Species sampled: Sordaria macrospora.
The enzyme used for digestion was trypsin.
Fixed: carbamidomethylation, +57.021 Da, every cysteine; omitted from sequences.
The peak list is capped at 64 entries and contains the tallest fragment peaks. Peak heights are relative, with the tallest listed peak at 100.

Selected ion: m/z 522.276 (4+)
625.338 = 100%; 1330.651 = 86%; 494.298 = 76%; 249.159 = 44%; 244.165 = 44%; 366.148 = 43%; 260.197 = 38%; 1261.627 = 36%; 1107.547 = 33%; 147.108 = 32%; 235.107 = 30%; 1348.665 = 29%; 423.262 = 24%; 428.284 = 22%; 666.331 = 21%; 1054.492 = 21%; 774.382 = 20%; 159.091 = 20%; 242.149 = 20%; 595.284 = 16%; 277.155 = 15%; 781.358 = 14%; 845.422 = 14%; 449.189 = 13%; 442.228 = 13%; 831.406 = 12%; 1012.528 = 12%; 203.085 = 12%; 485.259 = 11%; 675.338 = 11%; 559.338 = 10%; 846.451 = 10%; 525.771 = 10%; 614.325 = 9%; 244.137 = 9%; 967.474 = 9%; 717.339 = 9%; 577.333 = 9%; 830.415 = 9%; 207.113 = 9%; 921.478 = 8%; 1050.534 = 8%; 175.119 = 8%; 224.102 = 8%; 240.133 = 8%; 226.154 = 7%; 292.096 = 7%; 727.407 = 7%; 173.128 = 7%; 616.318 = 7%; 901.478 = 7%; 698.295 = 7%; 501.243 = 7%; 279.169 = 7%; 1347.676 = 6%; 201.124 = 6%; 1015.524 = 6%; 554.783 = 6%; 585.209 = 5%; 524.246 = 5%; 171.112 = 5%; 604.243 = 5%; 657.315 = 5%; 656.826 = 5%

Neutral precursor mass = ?
From (m/z − 1.00728) × 4 we get 2085.075 Da.

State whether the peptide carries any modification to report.
No modifications to list.

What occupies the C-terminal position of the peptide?
Lysine [K].

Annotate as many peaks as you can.
625.338: y5+
1330.651: b13-H2O+
494.298: y4+
249.159: a2+
366.148: internal MAY
260.197: y2+
1261.627: b12+
1107.547: b10+
235.107: internal AY
1348.665: b13+
423.262: y3+
277.155: b2+
203.085: internal MA
525.771: b9++
614.325: b5+
207.113: internal AY-CO
921.478: b8+
1050.534: b9+
727.407: b6+
173.128: internal LS-CO
501.243: b4+
201.124: internal LS
171.112: internal IG

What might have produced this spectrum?
YLSHLIGHEGPGSIMAYIK, probability 99%

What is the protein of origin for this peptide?
Uncharacterized protein (SMACR_12071, A0A8S8ZY69), residues 512 to 530.